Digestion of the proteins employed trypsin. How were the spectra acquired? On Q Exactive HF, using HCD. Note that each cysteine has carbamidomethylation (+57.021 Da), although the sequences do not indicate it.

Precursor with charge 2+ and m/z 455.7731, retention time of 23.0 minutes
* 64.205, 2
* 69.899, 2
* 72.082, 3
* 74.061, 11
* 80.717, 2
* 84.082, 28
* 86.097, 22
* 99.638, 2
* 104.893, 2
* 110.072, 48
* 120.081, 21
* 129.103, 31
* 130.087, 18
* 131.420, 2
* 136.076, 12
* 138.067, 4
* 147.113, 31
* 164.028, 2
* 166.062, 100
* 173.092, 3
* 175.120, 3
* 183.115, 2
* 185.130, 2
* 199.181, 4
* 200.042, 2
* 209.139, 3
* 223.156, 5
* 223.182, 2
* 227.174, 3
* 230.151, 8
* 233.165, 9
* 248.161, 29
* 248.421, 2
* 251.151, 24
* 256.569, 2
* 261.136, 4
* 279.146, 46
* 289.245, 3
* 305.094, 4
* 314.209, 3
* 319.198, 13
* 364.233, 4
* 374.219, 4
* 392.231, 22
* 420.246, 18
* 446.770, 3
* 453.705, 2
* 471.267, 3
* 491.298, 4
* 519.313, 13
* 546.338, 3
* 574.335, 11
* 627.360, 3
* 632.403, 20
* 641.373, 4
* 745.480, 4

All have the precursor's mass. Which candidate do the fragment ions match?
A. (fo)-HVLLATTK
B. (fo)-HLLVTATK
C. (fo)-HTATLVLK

B, (fo)-HLLVTATK.

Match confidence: strong
Annotated peaks: 72.082: V immonium | 74.061: T immonium | 84.082: K-NH3 immonium | 86.097: L/I immonium | 110.072: H immonium | 129.103: y(1)-H2O | 130.087: y(1)-NH3 | 138.067: a(1) | 147.113: y(1) | 166.062: b(1) | 173.092: internal TA | 199.181: internal LL-CO | 227.174: internal LL | 230.151: y(2)-H2O | 248.161: y(2) | 251.151: a(2) | 261.136: b(2)-H2O | 279.146: b(2) | 314.209: internal LVT | 319.198: y(3) | 364.233: a(3) | 374.219: b(3)-H2O | 392.231: b(3) | 420.246: y(4) | 446.770: precursor-H2O++ | 491.298: b(4) | 519.313: y(5) | 574.335: b(5)-H2O | 632.403: y(6) | 745.480: y(7)